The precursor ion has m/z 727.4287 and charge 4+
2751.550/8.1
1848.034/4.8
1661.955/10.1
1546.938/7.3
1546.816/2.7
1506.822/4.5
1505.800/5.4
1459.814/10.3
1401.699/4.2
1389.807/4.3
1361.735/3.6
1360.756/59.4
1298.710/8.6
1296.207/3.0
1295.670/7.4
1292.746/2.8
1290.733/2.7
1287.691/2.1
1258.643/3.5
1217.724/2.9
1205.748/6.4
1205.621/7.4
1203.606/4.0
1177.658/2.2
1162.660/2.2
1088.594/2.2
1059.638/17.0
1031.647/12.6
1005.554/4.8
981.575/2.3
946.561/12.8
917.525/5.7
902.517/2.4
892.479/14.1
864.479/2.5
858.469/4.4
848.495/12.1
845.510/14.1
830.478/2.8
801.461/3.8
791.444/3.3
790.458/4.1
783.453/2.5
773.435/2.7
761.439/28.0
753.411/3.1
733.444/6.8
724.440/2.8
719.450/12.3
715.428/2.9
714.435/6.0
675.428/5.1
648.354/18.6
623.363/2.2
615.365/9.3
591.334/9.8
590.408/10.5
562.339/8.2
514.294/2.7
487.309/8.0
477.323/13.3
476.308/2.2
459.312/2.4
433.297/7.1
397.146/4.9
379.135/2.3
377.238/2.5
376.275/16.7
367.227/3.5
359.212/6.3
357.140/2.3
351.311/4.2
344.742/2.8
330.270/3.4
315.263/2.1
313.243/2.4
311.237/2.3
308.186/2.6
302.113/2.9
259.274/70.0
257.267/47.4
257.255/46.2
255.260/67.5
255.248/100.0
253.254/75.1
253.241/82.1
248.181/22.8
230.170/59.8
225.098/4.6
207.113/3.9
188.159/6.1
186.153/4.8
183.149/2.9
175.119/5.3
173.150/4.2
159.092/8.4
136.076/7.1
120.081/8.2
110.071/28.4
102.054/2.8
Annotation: 376.28 y1 +K[+229.1629] | 477.32 y2 +T | 590.41 y3 +L | 719.45 y4 +E | 848.50 y5 +E | 1205.75 y6 +K[+229.1629] | 724.44 y8^2 +LE | 1546.94 y9 +V | 1661.96 y10 +D | 1848.03 y11 +W | 359.21 b1 +[+229.1629]-E | 845.51 b3 +K[+229.1629]E | 946.56 b4 +T | 1059.64 b5 +L | 623.36 b6^2 +W | 1360.76 b7 +D | 1459.81 b8 +V | 459.31 y2-H2O | 830.48 y5-H2O | 715.43 y8-H2O^2 | 1031.65 a5 | 102.05 imm. E | 159.09 imm. W | 230.17 cleaved tag
ID: [+229.1629]-EK[+229.1629]ETLWDVLEK[+229.1629]EELTK[+229.1629]
Estimated probability: 0.99
Other contenders: n/a
Modifications: a TMT 6/10/11-plex tag on the N-terminus, a TMT 6/10/11-plex tag on K2, a TMT 6/10/11-plex tag on K11 and a TMT 6/10/11-plex tag on K16
Calculated monoisotopic mass: 2905.6824 Da
Share of listed intensity explained: 26%
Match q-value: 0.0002
Neutral mass: 2905.686 Da
Order not shown by the fragments: K2-E3, L9-E10
Likely interfering peptide: [+229.1629]-SAVQVSFESNLNIEGK[+229.1629] [z=3] - 433.30 y2 | 487.31 b3 | 562.34 y3 | 615.37 b4 | 714.44 b5 | 801.46 b6

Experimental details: The biological material was derived from Mytilus galloprovincialis. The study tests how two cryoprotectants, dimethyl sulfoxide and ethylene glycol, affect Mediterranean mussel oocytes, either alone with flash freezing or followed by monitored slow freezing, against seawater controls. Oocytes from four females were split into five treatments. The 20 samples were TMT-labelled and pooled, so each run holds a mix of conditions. Conditions of this sample: material: oocytes; multiplexed conditions: seawater control, DMSO 1.5 M, ethylene glycol 1.5 M, each cryoprotectant with flash freezing or monitored slow freezing; fraction: 5. Protease used: trypsin. Mass spectrometer: LTQ Orbitrap Elite.